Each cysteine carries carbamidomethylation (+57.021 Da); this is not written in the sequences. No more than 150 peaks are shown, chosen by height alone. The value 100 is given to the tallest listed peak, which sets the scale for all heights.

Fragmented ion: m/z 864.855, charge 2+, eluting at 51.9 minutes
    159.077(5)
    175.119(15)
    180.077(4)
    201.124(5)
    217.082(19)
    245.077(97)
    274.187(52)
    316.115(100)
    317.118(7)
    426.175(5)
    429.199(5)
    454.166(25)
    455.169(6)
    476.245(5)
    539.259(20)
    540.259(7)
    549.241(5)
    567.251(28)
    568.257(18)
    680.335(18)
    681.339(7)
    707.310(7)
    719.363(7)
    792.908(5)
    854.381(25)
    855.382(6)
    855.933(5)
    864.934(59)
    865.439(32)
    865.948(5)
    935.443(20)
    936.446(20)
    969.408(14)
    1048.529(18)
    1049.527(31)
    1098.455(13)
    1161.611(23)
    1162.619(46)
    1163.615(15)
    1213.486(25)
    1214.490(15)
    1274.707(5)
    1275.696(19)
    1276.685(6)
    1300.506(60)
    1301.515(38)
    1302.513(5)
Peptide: DEALSDEDFCASDVR
ID confidence: 0.99
Mods: only the fixed ones | From protein: Transcriptional regulator, GntR family (Pden_1106, A1B120) | Location: 144-158 | Taxon: Paracoccus denitrificans | Order taken from the database: D1-E2, C10-A11, S12-D13
Fragment matches: 175.119 = y1, 274.187 = y2, 476.245 = y4, 707.310 = y6, 854.381 = y7, 969.408 = y8, 1098.455 = y9, 1213.486 = y10, 1300.506 = y11, 245.077 = b2, 316.115 = b3, 429.199 = b4, 217.082 = a2, 159.077 = int. AS, 201.124 = int. LS, 317.118 = b3+i, 855.382 = y7+i, 1214.490 = y10+i, 1301.515 = y11+i, 1302.513 = y11+2i

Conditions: Sampled organism(s): Paracoccus denitrificans PD1222. The enzyme used for digestion was trypsin. Instrument used: Q Exactive.